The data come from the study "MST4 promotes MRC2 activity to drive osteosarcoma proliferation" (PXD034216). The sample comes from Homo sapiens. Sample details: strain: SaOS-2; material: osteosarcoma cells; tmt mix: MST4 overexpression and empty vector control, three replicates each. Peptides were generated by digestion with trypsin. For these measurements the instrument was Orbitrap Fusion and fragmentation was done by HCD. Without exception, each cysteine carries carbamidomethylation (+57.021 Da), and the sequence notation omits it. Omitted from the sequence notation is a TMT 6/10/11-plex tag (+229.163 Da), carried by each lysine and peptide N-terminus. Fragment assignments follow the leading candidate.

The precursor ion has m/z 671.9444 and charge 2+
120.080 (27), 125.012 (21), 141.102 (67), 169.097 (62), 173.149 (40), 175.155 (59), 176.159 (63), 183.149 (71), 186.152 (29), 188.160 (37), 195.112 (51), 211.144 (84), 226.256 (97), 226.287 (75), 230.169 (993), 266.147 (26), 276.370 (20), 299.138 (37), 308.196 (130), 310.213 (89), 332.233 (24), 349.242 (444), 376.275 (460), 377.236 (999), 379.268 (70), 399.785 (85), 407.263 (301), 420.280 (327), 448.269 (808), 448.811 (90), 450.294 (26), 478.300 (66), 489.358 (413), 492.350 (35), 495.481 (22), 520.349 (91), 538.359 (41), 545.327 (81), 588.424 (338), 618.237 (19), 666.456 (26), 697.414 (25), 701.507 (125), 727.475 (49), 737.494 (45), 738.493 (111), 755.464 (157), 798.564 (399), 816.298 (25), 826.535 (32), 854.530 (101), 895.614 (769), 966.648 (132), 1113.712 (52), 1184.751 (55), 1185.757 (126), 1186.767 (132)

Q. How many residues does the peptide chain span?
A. Peptide length = 8 residues.

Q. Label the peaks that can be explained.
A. 120.080 = F immonium; 141.102 = int. AP-CO; 169.097 = int. AP; 183.149 = int. PL-CO; 195.112 = int. PP; 211.144 = int. PL; 230.169 = whole tag; 266.147 = int. APP; 308.196 = int. PPL; 310.213 = int. PLV; 349.242 = a(1)+; 376.275 = y(1)+; 377.236 = b(1)+; 399.785 = y(5)++; 407.263 = int. PPLV; 420.280 = a(2)+; 448.269 = b(2)+; 489.358 = y(2)+; 520.349 = int. PPLVI; 545.327 = b(3)+; 588.424 = y(3)+; 701.507 = y(4)+; 755.464 = b(5)+; 798.564 = y(5)+; 826.535 = a(6)+; 854.530 = b(6)+; 895.614 = y(6)+; 966.648 = y(7)+

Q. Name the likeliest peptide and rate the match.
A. FAPPLVIK (confidence 0.99)